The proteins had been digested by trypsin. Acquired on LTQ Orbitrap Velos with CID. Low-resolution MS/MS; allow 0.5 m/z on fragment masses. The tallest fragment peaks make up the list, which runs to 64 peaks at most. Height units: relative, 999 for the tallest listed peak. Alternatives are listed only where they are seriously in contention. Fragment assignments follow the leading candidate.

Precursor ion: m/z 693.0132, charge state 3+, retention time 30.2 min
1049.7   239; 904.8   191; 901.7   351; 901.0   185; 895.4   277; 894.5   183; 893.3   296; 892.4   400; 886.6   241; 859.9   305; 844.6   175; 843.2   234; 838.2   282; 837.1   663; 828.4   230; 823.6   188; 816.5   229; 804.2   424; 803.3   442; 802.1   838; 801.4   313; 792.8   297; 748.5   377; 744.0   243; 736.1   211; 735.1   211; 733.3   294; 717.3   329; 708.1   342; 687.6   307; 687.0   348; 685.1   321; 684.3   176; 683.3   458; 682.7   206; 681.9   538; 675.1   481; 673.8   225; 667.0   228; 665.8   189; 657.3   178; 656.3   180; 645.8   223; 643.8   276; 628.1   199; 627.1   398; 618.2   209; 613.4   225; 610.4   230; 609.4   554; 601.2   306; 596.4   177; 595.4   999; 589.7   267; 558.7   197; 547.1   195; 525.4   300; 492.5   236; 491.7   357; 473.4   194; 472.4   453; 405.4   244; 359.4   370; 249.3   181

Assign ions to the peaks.
249.3 a2+, 359.4 y3+, 405.4 b3+, 472.4 y4+, 473.4 y4+ M+1, 525.4 y8++, 601.2 y15+++, 609.4 y5+, 610.4 y5+ M+1, 613.4 b5+, 618.2 y10++, 733.3 y12++, 735.1 b12++, 801.4 y13++, 837.1 y14++, 859.9 b14++, 886.6 y7+, 901.0 y15++, 1049.7 y8+

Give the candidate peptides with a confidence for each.
YLQAHTQSVYNYHLSPR
Confidence: secure, 99%

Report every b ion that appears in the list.
b3, b5, b12 and b14.

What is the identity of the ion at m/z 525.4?
The signal at m/z 525.4 corresponds to y8++, namely the last 8 residues (YNYHLSPR), charge 2+.

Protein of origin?
ETS domain-containing transcription factor ERF (ERF, P50548), residues 313 to 329.

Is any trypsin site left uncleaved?
Zero.